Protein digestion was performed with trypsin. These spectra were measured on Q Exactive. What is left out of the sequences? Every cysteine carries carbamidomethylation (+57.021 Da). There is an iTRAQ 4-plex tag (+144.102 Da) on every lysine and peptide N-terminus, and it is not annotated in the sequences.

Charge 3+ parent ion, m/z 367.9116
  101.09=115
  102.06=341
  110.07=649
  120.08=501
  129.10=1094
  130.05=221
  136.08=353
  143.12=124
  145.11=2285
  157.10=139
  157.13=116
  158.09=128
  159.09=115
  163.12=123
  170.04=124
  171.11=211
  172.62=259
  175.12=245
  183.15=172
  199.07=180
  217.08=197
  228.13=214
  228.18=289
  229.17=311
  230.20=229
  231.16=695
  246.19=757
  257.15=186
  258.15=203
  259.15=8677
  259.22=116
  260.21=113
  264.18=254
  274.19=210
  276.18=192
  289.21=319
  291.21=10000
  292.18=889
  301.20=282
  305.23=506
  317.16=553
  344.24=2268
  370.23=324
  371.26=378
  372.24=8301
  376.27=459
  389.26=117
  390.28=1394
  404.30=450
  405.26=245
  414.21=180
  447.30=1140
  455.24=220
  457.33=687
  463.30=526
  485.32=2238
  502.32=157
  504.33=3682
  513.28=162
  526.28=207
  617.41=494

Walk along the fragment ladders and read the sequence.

The 3+ precursor ion, m/z 367.9116, has neutral mass 1100.713 Da.

y series (read from the C-terminus; start 19.018, water plus a proton):
y1 291.21: +272.19 = K(+144.10)
y2 390.28: +99.07 = V
y3 447.30: +57.02 = G
y4 504.33: +57.03 = G
y5 617.41: +113.08 = L/I
The last y ion falls 484.31 short of MH+, which corresponds to a gap, left open

The b series is read from the N-terminus and starts from a proton (1.007):
b1 259.15: +258.14 = N with the terminal +144.10
b2 372.24: +113.09 = L/I
b3 485.32: +113.08 = L/I

Assigned peptide NIILGGVK, theoretical mass 1100.716 Da. Note that the steps do not separate L from I.

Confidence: confident
Peak identities:
- int. GV-CO, 129.10
- int. LG-CO, 143.12
- cleaved tag, 145.11
- int. GV, 157.10
- int. LG, 171.11
- int. LGG, 228.13
- a1, 231.16
- b1, 259.15
- y1-NH3, 274.19
- y1, 291.21
- a2, 344.24
- b2, 372.24
- y2, 390.28
- y3, 447.30
- a3, 457.33
- b3, 485.32
- y4, 504.33
- y5, 617.41